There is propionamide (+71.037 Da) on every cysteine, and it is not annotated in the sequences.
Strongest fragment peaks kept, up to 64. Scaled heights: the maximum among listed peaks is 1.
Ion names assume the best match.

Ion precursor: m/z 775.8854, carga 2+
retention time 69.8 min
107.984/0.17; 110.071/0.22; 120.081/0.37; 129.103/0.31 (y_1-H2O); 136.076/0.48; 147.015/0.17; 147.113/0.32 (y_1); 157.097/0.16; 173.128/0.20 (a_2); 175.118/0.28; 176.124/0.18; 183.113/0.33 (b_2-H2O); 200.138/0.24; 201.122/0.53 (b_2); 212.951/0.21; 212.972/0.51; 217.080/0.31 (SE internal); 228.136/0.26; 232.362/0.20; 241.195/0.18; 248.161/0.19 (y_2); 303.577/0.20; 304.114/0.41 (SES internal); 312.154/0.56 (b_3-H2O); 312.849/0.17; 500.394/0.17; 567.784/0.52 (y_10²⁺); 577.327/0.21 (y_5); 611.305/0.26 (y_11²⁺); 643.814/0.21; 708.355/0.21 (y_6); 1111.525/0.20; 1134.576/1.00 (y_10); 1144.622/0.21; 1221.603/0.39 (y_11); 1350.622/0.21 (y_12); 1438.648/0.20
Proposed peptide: ISESPSEIMESLTK
How sure: confident, 99%
PTMs: none; Molecular formula: C65H111N15O26S; Theoretical neutral mass: 1549.7545 Da; Precursor mass error: +1.1 ppm; Species: Bos taurus; Precursor neutral mass: 1549.756 Da

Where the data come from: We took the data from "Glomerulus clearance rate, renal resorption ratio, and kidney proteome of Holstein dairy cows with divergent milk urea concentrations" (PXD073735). The sample analysed here came from Bos taurus. Conditions of this sample: strain: German Holstein; material: kidney cortex and medulla; medium: total mixed ration, 15% crude protein. Proteins were cut into peptides with trypsin. The data come from Q Exactive HF.